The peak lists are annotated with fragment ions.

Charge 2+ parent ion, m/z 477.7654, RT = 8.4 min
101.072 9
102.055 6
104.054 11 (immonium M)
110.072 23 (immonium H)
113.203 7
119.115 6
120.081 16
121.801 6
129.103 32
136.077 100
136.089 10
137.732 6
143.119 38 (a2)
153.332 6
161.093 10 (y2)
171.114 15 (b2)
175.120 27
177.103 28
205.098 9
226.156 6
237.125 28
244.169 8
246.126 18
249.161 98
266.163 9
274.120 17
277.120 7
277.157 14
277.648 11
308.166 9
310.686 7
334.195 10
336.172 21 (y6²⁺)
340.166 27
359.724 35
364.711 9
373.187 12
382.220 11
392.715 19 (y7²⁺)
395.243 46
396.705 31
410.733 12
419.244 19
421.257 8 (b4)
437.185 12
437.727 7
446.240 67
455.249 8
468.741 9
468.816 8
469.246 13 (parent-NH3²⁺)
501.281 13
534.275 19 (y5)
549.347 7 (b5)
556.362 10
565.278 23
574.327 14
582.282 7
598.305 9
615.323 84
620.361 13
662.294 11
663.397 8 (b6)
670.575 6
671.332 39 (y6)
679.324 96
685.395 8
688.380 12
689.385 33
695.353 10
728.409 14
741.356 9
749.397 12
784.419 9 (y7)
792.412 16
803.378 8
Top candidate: GLIHKNMAA (fairly confident, 85%)
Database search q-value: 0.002; Protein match: Small ribosomal subunit protein bS20 (rpsT, A0A8S0W616); Position in protein: 64-72; Measured neutral mass: 953.516 Da; Peptide ends: one end was not made by the enzyme; Order not shown by the fragments: G1-L2

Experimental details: The analysed material came from Acididesulfobacillus acetoxydans. The sample: strain: DSM 29876; material: cells; medium: anoxic basal medium with glycerol and yeast extract; time: mid-exponential phase; treatment: sulfate as electron acceptor (20 mM sulfate). The digesting enzyme was trypsin. Spectra were recorded on Orbitrap Exploris 480 using HCD fragmentation.